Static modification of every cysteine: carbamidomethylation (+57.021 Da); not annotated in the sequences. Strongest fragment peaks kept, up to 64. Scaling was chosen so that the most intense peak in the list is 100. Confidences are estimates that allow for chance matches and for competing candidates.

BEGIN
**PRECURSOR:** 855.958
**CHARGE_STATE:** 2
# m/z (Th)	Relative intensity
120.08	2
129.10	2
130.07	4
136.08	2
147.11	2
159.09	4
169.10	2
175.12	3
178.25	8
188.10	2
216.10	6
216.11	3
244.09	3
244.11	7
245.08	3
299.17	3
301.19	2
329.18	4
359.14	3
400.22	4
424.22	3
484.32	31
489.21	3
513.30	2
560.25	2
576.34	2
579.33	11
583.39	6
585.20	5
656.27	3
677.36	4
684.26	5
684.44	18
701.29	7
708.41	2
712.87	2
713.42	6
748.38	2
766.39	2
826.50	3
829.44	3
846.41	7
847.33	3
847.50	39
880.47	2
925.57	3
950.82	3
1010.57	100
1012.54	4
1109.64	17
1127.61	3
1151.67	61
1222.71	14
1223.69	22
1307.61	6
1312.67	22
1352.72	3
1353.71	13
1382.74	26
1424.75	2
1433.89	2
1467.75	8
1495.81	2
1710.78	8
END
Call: NTLCAPEVISLINTR(+10.01) [0.99]
Backbone bonds with an ion: 9 of 14
From protein: FAS-associated factor 2 (FAF2, Q96CS3)
Species: Homo sapiens
Observed mass: 1709.901 Da
Residues the ladder does not order: N1-T2, P6-E7, S10-L11, N13-R15
Identified fragments:
188.10	a2
216.10	b2
301.19	a3
329.18	b3
400.22	y3
489.21	b4
513.30	y4
560.25	b5
576.34	y10^2+
713.42	y6
826.50	y7
925.57	y8
1151.67	y10
1222.71	y11
1382.74	y12
1495.81	y13

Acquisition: Origin (species): Homo sapiens. Sample details: strain: Jurkat T cells with heavy-labelled Raji B cells; material: PD-1-OST affinity-purified complexes from cell lysate; extract: Strep-Tactin affinity purification. Digestion of the proteins employed trypsin. Acquired on Orbitrap Fusion Lumos. Where isotope peaks gave a fragment's charge, it was converted to its singly charged m/z.